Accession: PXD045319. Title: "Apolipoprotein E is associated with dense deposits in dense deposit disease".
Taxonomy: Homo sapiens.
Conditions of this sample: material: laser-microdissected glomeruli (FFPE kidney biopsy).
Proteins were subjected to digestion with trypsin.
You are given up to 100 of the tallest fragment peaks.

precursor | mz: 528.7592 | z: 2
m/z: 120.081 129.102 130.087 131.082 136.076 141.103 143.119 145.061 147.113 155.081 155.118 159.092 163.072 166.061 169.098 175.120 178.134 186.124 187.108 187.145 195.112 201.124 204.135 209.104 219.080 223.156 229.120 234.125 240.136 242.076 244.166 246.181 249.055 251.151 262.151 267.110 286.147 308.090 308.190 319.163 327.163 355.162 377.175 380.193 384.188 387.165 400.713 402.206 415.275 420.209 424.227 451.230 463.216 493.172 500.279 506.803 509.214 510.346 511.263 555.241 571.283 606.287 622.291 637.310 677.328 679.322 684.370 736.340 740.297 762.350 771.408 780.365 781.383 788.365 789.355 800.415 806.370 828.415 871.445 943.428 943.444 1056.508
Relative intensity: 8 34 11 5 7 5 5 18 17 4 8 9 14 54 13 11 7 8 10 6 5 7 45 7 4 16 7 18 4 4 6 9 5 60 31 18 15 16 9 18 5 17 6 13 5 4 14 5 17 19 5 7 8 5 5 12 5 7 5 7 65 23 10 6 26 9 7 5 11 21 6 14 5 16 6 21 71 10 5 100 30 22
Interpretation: IHEAWTDGK
P(correct): 99%
Calculated monoisotopic mass: 1055.5036 Da | Precursor mass error: +0.2 ppm | Explained intensity: 45% | Measured neutral mass: 1055.504 Da
Annotation: y8+ at 943.428, y7+ at 806.370, b2+ at 251.151, y2+ at 204.135, y1-H2O+ at 129.102, y6+ at 677.328, y5+ at 606.287, parent+ at 1056.508, y4+ at 420.209, y3+ at 319.163, y1+ at 147.113, y7-H2O+ at 788.365, a2+ at 223.156, b3+ at 380.193, y1-NH3+ at 130.087, y2-NH3+ at 187.108, imm. W at 159.092, y8-H2O++ at 463.216, y2-H2O+ at 186.124, b4+ at 451.230, b5+ at 637.310, internal EAW at 387.165